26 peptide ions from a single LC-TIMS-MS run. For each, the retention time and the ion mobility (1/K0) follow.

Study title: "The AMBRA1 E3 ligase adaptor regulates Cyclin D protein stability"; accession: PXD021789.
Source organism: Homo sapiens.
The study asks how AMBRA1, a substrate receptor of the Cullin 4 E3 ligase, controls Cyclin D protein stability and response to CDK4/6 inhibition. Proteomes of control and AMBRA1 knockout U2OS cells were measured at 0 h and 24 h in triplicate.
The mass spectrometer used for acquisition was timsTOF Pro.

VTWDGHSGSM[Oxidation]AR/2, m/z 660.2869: 5.6 min, 1/K0 0.978
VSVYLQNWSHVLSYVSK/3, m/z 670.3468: 29.9 min, 1/K0 0.868
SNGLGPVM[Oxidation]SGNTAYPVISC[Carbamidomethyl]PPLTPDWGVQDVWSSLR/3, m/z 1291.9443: 37.0 min, 1/K0 1.180
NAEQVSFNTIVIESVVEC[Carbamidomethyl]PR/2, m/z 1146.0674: 38.5 min, 1/K0 1.260
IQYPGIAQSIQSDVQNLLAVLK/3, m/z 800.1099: 44.8 min, 1/K0 0.994
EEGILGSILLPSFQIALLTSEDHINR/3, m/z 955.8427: 41.6 min, 1/K0 1.143
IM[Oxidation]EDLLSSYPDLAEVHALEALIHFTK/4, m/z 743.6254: 38.5 min, 1/K0 0.998
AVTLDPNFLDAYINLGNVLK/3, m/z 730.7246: 39.7 min, 1/K0 0.981
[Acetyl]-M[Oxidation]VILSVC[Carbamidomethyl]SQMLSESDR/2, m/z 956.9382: 19.9 min, 1/K0 1.147
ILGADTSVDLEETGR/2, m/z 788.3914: 18.3 min, 1/K0 1.029
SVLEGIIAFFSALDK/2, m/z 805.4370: 47.0 min, 1/K0 1.083
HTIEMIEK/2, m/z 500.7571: 8.0 min, 1/K0 0.862
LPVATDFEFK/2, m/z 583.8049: 22.4 min, 1/K0 0.914
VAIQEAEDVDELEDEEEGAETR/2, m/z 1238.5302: 20.6 min, 1/K0 1.259
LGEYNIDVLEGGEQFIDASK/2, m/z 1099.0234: 26.0 min, 1/K0 1.253
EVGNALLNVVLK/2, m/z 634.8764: 27.3 min, 1/K0 0.952
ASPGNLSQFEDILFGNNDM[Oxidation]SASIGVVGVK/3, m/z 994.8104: 35.4 min, 1/K0 1.054
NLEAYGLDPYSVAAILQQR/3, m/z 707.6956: 33.8 min, 1/K0 0.980
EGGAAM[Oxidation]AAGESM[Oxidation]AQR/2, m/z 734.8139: 1.5 min, 1/K0 0.985
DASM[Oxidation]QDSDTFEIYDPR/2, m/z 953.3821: 19.4 min, 1/K0 1.113
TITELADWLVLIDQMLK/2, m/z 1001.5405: 47.1 min, 1/K0 1.193
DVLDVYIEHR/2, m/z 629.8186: 19.5 min, 1/K0 0.958
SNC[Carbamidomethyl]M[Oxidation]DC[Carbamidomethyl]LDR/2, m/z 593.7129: 2.1 min, 1/K0 0.882
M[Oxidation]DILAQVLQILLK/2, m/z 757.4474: 46.9 min, 1/K0 1.053
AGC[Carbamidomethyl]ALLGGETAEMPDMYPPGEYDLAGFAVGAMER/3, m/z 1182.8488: 35.9 min, 1/K0 1.188
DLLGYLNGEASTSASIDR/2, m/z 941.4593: 26.5 min, 1/K0 1.167